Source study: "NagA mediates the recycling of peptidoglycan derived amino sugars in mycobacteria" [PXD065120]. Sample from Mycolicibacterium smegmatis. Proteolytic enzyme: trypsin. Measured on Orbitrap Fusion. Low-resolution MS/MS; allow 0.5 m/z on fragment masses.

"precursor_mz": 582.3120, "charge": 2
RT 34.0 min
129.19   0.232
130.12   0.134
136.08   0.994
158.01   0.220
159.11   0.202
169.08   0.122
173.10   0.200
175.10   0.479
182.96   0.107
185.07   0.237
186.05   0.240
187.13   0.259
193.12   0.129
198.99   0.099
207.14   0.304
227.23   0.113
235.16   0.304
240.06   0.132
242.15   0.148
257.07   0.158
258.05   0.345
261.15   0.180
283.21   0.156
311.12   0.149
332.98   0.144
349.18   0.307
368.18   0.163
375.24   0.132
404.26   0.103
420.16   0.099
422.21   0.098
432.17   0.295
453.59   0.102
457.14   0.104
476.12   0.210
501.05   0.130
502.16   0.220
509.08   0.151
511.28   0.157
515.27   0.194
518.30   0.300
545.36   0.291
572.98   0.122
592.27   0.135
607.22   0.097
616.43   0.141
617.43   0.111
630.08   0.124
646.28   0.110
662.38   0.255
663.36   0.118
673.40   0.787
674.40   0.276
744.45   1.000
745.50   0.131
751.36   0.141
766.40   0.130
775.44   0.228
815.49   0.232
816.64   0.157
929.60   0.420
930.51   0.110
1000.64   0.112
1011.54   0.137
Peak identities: y_8 744.45; y_7 673.40; y_1 175.10; y_10 929.60; b_3 349.18; b_2 235.16; a_2 207.14; y_4 432.17; y_5 545.36; y_7 iso1 674.40; y_9 815.49; y_9 iso1 816.64; y_6 616.43; y_8 iso1 745.50; y_11 1000.64; y_10 iso1 930.51; b_4 420.16
ID: YANAAGAIVASR (prob. 99%)
Precursor mass error: -0.0 ppm | Matched intensity: 39% | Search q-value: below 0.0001 | Observed mass: 1162.609 Da